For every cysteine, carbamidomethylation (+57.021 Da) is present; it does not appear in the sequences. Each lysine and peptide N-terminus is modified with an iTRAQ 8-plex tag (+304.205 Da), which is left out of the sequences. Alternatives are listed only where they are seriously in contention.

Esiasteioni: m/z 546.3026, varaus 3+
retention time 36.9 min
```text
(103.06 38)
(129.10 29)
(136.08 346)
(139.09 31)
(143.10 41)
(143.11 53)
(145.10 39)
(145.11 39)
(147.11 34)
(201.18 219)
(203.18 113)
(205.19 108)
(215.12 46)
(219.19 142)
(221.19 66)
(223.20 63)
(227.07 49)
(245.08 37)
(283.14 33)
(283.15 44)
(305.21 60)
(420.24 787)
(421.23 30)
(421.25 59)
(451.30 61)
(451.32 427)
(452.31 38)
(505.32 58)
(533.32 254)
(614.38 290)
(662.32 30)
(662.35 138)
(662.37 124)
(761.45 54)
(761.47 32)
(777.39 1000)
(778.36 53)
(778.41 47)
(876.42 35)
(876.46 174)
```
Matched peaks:
- Y immonium, 136.08
- int. ED-H2O, 227.07
- int. ED, 245.08
- b1, 420.24
- y1, 451.32
- a2, 505.32
- b2, 533.32
- y2, 614.38
- b3, 662.35
- y3, 761.45
- b4, 777.39
- b5, 876.46
Best match: DIEDVFYK
Est. probability: 99%
Modifications: only the fixed ones; Elemental formula: C62[13C]14H117N15[15N]2O22; Bond coverage: 7 of 7; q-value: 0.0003; Stretches of unproven order: none

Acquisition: The sample was prepared from Felis catus. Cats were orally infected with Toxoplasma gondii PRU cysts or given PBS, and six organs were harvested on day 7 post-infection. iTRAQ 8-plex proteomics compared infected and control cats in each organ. Recorded for this sample: time: 7 days post-infection. Enzyme: trypsin. The instrument was TripleTOF 5600.